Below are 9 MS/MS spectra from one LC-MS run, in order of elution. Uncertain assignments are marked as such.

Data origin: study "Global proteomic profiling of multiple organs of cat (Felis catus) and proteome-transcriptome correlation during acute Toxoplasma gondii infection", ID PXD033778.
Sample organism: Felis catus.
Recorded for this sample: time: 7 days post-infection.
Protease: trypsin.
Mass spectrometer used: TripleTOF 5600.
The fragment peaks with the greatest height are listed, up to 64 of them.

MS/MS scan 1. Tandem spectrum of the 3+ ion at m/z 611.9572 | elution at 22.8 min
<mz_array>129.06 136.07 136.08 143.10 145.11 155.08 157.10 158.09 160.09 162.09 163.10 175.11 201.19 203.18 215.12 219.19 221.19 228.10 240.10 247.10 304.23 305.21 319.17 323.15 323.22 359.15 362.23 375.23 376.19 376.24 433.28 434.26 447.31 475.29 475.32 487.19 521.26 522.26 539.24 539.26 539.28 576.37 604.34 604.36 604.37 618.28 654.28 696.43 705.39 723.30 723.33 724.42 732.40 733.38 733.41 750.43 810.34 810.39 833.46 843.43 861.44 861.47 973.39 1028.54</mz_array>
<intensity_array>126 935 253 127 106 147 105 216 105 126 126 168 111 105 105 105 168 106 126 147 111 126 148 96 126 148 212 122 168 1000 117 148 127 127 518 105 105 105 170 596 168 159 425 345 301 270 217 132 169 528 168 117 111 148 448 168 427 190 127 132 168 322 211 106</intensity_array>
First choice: no peptide assigned

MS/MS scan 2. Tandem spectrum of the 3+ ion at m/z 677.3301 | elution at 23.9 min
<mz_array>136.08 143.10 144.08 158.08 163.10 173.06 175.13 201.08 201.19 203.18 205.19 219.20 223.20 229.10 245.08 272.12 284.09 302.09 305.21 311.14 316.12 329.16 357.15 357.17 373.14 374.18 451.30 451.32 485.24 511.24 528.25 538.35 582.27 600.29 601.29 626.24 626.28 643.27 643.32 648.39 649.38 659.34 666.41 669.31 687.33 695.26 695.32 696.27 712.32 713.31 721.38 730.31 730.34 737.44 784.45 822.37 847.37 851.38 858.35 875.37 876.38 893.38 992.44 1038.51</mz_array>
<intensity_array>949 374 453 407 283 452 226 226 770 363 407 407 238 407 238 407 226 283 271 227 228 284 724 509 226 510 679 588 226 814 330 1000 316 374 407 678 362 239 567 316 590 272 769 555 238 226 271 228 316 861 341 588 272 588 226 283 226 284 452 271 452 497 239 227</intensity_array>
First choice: not identified

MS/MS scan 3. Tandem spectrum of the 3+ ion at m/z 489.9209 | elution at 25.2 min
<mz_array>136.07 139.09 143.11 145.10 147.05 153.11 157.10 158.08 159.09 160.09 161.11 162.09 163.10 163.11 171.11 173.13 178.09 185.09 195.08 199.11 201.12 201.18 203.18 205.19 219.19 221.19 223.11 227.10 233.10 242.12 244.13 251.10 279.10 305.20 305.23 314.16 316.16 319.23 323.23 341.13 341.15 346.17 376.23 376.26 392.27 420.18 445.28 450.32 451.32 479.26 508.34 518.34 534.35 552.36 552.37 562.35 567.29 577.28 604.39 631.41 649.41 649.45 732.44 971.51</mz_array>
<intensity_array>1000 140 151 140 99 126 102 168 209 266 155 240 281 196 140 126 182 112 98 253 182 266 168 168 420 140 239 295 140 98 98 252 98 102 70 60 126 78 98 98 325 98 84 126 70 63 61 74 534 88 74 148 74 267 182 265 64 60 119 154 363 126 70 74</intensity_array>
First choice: unknown

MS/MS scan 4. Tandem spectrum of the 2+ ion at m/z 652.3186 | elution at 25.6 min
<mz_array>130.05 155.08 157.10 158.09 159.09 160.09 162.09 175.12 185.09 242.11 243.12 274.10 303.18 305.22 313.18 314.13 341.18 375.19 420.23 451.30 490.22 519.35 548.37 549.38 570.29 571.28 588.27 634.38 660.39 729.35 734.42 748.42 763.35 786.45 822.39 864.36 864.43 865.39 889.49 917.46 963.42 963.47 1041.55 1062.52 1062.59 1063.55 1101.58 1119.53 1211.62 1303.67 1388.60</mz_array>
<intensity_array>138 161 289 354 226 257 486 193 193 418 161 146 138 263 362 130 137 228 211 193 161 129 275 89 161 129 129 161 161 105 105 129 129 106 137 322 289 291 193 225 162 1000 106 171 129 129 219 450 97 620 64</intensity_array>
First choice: no peptide assigned

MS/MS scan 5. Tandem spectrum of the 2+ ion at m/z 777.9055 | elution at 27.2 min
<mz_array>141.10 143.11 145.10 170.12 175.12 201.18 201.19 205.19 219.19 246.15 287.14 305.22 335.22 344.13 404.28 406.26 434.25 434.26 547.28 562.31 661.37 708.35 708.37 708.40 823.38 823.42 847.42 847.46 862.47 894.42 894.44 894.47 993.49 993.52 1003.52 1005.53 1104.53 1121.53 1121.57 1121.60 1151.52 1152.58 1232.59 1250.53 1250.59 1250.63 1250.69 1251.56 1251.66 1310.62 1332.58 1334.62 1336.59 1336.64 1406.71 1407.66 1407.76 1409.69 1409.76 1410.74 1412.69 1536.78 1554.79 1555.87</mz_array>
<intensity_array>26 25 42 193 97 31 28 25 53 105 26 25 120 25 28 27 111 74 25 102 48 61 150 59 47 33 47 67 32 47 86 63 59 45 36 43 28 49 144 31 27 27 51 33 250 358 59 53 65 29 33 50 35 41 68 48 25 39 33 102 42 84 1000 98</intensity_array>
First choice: unassigned

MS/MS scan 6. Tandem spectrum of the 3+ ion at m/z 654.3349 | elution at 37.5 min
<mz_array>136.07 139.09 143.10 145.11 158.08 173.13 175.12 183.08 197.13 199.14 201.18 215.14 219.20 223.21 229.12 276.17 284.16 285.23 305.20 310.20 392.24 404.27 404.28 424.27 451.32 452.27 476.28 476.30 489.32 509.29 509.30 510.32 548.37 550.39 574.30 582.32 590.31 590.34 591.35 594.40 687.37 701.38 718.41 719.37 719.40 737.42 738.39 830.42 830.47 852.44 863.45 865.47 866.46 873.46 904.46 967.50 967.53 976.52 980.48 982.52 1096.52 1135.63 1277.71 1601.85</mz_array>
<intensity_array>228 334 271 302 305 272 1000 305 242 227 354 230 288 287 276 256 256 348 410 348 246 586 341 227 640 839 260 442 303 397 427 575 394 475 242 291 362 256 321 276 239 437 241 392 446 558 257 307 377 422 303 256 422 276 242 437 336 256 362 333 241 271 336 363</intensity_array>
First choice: [iTRAQ8plex]-FGIDDQDFQNSLTR at M+1
Est. probability: 80%
Other candidates: none
Fragment annotation:
276.17	y2
476.28	y4
452.27	b1
509.30	b2
737.42	b4
852.44	b5
980.48	b6
719.40	b4-18
594.40	a3

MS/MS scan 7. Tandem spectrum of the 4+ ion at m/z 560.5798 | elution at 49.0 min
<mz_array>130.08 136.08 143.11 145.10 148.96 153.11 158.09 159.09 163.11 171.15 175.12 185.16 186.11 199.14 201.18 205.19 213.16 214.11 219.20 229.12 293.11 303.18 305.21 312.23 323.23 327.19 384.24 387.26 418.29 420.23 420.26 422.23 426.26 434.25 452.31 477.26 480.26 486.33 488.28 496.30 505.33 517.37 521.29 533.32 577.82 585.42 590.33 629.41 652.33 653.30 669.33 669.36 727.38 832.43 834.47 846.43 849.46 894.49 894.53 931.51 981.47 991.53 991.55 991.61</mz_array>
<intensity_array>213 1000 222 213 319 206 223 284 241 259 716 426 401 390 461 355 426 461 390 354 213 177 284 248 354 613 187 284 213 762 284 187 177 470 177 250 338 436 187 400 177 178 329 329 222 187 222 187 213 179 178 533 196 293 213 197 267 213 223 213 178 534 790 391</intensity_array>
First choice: no reliable match

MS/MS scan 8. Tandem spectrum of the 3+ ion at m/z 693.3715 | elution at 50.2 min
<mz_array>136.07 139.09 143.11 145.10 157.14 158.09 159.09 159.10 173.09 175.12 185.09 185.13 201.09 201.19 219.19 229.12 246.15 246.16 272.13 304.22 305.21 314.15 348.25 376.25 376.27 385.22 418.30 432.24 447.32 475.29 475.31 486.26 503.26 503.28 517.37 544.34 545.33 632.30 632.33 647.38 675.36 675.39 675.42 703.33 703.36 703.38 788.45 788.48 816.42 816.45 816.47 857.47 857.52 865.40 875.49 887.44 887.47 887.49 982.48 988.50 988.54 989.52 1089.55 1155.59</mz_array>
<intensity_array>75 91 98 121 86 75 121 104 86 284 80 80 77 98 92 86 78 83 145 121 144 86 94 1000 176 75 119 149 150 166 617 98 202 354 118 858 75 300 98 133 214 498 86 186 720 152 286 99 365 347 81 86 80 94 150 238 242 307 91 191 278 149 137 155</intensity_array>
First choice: [iTRAQ8plex]-QC[Carbamidomethyl]QQLQTAIAEAEQR
Est. probability: 70%
Other candidates: none
Fragment annotation:
175.12	y1
503.26	y4
632.30	y5
703.33	y6
816.42	y7
887.47	y8
988.50	y9
158.09	y1-17
703.36	b3-18
272.13	int AEA

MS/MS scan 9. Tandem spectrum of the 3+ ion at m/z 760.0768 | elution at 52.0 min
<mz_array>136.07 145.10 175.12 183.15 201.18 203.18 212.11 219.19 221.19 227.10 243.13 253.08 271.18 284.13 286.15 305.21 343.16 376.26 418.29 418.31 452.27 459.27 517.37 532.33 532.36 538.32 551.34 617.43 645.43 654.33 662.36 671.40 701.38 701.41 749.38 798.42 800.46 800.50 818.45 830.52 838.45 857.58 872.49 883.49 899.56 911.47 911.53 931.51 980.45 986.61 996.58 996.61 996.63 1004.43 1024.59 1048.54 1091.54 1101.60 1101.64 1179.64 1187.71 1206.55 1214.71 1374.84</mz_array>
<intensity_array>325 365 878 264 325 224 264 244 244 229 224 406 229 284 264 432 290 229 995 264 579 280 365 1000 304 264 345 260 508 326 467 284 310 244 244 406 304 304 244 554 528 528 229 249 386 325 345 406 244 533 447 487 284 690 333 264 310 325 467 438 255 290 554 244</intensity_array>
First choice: unidentified